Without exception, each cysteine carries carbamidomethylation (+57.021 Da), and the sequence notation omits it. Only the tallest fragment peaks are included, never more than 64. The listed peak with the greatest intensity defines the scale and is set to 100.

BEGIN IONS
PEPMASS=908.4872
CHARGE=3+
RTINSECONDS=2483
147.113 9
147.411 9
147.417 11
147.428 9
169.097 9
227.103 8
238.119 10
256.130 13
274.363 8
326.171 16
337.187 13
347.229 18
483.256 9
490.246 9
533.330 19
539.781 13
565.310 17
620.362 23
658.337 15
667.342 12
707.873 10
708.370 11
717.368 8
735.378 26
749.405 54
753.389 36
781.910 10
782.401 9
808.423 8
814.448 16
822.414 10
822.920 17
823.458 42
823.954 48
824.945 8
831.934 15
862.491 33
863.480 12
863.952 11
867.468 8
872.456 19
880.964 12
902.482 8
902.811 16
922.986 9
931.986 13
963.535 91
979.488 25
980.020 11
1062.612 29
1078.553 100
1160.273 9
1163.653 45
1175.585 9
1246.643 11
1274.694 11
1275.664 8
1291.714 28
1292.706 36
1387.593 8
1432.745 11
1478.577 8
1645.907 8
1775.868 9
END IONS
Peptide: SLHNLSTPEVPASVQTVTIESSVTVK
Posterior probability: 99%
Other contenders: n/a
Modified residues: none
Elemental formula: C118H199N31O42
Calculated monoisotopic mass: 2722.4389 Da
Precursor error: +0.3 ppm
Explained intensity: 80%
Bonds covered: 16 of 25
Neutral mass: 2722.440 Da
Order taken from the database: S1-L5, S6-T7, P8-E9, P11-A12, S22-V23, T24-V25
What each peak is: [(1078.553, "b10"), (963.535, "y9"), (749.405, "y7"), (823.954, "y16++ M+1"), (1163.653, "y11"), (823.458, "y16++"), (1292.706, "y12 M+1"), (753.389, "b7"), (862.491, "y8"), (1062.612, "y10"), (1291.714, "y12"), (735.378, "b7-H2O"), (979.488, "b9"), (620.362, "y6"), (872.456, "b17-NH3++"), (533.330, "y5"), (347.229, "y3"), (565.310, "b5"), (822.920, "b16-NH3++"), (902.811, "precursor-NH3+++"), (814.448, "y16-H2O++"), (326.171, "int(PEV)"), (658.337, "b13-H2O++"), (539.781, "b10++"), (256.130, "int(PAS)"), (880.964, "b17++"), (667.342, "b13++"), (1246.643, "b12"), (708.370, "b14-NH3++"), (1274.694, "y12-NH3"), (1432.745, "b14"), (707.873, "b14-H2O++"), (238.119, "int(PAS-H2O)"), (490.246, "b9++"), (483.256, "int(PASVQ)"), (147.113, "y1"), (169.097, "int(PA)"), (902.482, "precursor-H2O+++"), (1645.907, "y16"), (227.103, "int(PE)")]

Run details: Recorded for this sample: run type: standard. Fragmented using HCD. Origin: chemical peptide synthesis.